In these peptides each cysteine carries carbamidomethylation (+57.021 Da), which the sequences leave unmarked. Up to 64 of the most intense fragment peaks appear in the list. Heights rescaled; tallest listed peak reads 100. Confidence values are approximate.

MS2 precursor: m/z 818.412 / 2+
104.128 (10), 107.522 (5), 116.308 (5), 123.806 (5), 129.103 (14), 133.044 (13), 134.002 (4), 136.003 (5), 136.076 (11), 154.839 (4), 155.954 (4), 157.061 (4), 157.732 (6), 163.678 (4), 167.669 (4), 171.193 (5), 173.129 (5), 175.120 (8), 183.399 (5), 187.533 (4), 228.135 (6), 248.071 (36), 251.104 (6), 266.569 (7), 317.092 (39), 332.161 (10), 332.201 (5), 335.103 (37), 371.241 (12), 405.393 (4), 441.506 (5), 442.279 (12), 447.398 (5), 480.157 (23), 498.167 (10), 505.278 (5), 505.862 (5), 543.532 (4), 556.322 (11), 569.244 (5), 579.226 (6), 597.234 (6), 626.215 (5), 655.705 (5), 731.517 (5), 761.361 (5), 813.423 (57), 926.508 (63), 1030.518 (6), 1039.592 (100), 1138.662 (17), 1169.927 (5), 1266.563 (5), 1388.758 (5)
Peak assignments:
133.044	a1
136.076	Imm-Y
175.120	y1
248.071	b2
251.104	SY internal
317.092	b3-H2O
335.103	b3
371.241	y3
442.279	y4
480.157	b4-H2O
498.167	b4
556.322	y5
569.244	a5
579.226	b5-H2O
597.234	b5
813.423	y7
926.508	y8
1039.592	y9
1138.662	y10
1388.758	y12
Plausible peptides: {"CSSYVLLQENAPVR": 0.99}
Molecular formula: C70H114N20O23S
Monoisotopic mass: 1634.8086 Da
Share of listed intensity explained: 72%
Backbone bonds with an ion: 10 of 13
Species: Mus musculus
Order taken from the database: C1-S2, Q8-E9, P12-V13

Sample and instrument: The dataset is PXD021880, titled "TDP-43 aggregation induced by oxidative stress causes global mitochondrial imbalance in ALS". The biological source of the sample is Mus musculus. Proteolysis: trypsin. MS used: Q Exactive HF. The software merged each recognised isotope cluster into one peak at charge 1.